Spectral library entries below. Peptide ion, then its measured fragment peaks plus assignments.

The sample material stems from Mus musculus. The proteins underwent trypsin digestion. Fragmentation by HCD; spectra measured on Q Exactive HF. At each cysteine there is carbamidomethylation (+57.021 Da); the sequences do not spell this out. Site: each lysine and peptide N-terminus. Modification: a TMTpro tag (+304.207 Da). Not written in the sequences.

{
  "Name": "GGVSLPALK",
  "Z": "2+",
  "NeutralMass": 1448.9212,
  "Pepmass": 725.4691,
  "mass_to_charge": [120.081, 136.076, 152.057, 157.097, 166.114, 167.082, 167.093, 169.097, 173.150, 175.119, 183.149, 208.109, 226.119, 230.171, 232.177, 233.181, 236.103, 238.119, 248.194, 256.130, 282.182, 297.202, 305.215, 323.225, 331.220, 348.257, 362.236, 388.288, 390.304, 418.299, 419.258, 451.320, 490.331, 503.331, 511.246, 518.327, 525.244, 564.405, 576.374, 577.362, 578.376, 584.373, 587.348, 602.385, 605.330, 605.359, 635.442, 673.422, 690.447, 695.370, 700.432, 718.443, 722.510, 732.495, 845.579, 855.401, 886.534, 912.422, 932.611, 999.617, 1292.804, 1293.809, 1294.813, 1295.812],
  "ab": [8, 6, 4, 4, 8, 7, 6, 6, 7, 32, 5, 7, 5, 47, 5, 6, 5, 6, 5, 6, 4, 5, 40, 24, 12, 4, 14, 20, 11, 43, 28, 86, 24, 8, 14, 44, 9, 36, 4, 6, 16, 5, 29, 5, 5, 86, 5, 7, 27, 5, 29, 57, 5, 100, 6, 5, 17, 15, 7, 6, 5, 7, 13, 20],
  "ann": ["", "", "", "int. GV", "", "", "", "int. PA", "", "", "", "", "", "", "", "", "", "", "", "", "int. LPA", "", "intact tag", "", "", "", "b1+", "", "", "", "b2+", "y1+", "a3+", "", "", "b3+", "", "y2+", "", "a4+", "", "", "b4-H2O+", "", "", "b4+", "y3+", "", "a5+", "", "b5-H2O+", "b5+", "", "y4+", "y5+", "", "b7+", "", "y6+", "b8+", "", "", "", ""]
}
Confidence in the match: 99%